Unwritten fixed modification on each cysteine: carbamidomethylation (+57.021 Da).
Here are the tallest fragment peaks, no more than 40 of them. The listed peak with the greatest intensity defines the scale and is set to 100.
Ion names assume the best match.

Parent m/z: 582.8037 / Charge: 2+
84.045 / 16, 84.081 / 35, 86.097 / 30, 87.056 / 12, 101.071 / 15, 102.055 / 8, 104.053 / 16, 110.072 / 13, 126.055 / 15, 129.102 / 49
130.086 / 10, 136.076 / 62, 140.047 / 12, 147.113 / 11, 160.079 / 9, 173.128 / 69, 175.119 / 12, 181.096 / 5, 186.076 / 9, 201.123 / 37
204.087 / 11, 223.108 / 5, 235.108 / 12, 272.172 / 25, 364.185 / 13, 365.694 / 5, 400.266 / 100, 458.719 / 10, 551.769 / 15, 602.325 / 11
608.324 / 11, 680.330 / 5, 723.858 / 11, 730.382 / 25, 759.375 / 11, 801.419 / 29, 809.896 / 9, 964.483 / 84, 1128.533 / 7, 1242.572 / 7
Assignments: 147.113 (y1 +K); 400.266 (y3 +PR); 602.325 (y5 +SD); 730.382 (y6 +Q); 365.694 (y6++); 801.419 (y7 +A); 964.483 (y8 +Y); 201.123 (b2 +SI); 364.185 (b3 +Y); 129.102 (y1-H2O); 130.086 (y1-NH3); 173.128 (a2); 235.108 (internal-YA); 84.045 (Q-NH3 immonium); 84.081 (K-NH3 immonium); 86.097 (L/I immonium); 101.071 (Q immonium); 136.076 (Y immonium)
Likeliest peptide: SIYAQSDPRK - 0.99
Modifications: none; Chemical formula: C50H81N15O17; Monoisotopic mass: 1163.5935 Da; Precursor mass error: -0.5 ppm; Intensity explained: 72%; From protein: Gamma-glutamyltransferase (NEMVEDRAFT_v1g112072, A7SBB1)

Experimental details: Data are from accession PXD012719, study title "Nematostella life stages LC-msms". The sample derives from Nematostella vectensis. Protein digestion was performed with trypsin. Acquisition was done on Q Exactive. Note that fragments of known charge are reported as if singly charged.